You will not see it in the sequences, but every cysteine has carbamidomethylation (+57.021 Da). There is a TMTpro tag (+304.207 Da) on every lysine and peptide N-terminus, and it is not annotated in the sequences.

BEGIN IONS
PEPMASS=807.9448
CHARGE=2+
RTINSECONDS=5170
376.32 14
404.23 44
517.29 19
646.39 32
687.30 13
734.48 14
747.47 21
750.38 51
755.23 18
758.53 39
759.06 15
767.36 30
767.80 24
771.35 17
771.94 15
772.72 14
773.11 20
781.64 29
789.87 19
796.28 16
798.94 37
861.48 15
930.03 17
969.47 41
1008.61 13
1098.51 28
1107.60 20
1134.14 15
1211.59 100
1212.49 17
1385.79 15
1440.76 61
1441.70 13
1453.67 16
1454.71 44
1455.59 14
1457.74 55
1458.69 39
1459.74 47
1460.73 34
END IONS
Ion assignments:
  969.47 y_9
  1098.51 y_10
  1211.59 y_11
  404.23 b_1
  517.29 b_2
  646.39 b_3
  861.48 b_6
  1008.61 b_7
  1107.60 b_8
  1440.76 b_11
  376.32 a_1
  798.94 prec-H2O(2+)
  1212.49 y_11 iso1
  1441.70 b_11 iso1
Proposed peptide: VLEGTGFVFADR
Certainty: 99%
PTMs: only the fixed ones | Formula: C68[13C]7H116N16[15N]2O21 | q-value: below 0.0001 | From protein: Putative serine protease (KY5_4342, A0A291QC37) | Protein's organism: Streptomyces formicae | Precursor neutral mass: 1613.875 Da | Residues the ladder does not order: G4-G6, F9-D11

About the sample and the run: The material is from Streptomyces formicae. Cleavage enzyme: trypsin. Tandem mass spectra were obtained on Orbitrap Eclipse by means of CID fragmentation. MS2 resolution: low (0.5 m/z tolerance).